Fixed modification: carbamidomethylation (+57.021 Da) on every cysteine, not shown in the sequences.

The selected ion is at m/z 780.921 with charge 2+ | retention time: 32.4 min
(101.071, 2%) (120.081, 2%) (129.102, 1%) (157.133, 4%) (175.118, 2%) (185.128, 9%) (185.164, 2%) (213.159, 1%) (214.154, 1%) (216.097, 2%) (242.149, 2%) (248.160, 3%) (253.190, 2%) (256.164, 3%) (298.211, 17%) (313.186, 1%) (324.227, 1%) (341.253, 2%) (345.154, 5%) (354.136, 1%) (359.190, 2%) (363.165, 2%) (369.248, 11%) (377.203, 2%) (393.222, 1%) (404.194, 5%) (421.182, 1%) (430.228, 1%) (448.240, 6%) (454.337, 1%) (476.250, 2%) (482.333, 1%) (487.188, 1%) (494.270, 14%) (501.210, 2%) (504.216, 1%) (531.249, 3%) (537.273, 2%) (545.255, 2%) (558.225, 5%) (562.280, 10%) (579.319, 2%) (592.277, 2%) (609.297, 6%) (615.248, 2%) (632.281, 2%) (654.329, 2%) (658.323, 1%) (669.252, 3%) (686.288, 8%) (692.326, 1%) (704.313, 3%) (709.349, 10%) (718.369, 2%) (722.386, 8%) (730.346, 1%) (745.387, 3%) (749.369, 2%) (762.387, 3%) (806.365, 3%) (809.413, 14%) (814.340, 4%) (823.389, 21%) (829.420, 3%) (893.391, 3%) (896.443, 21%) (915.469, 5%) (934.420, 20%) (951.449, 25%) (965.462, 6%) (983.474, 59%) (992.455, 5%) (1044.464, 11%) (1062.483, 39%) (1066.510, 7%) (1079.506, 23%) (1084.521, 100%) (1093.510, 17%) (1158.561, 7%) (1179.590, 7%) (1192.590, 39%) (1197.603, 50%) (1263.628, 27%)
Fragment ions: 1062.483 is y9-NH3; 1192.590 is y10; 1263.628 is y11; 951.449 is y8; 1079.506 is y9; 823.389 is y7; 934.420 is y8-NH3; 298.211 is b3; 369.248 is b4; 562.280 is y5; 709.349 is y6; 185.128 is b2; 448.240 is y4; 157.133 is a2; 806.365 is y7-NH3; 248.160 is y2; 531.249 is y9-H2O++; 359.190 is y3-H2O; 545.255 is y5-NH3; 341.253 is a4; 120.081 is imm(F); 101.071 is imm(Q); 377.203 is y3; 129.102 is y1-H2O; 313.186 is int ALQ; 692.326 is y6-NH3; 482.333 is b5; 430.228 is y4-H2O; 454.337 is a5; 504.216 is int QNFN
ID: ALLALQQNFNAETK, probability 0.99
Modifications: none; Molecular formula: C69H113N19O22; Theoretical neutral mass: 1559.8308 Da; Protein match: leucine--tRNA ligase (PPAR00522_LOCUS6220, A0A7S0UUZ6); Location: 987-1000; Residues the ladder does not order: A1-L2, T13-K14

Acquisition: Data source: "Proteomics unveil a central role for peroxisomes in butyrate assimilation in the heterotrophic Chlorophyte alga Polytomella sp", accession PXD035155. Species sampled: Polytomella sp. SAG 198.80. Sample conditions: strain: SAG 198.80; material: cells; medium: HBP medium with butyrate (1 gC/L); time: exponential growth phase. Digestion enzyme: trypsin. Measured on Q Exactive HF.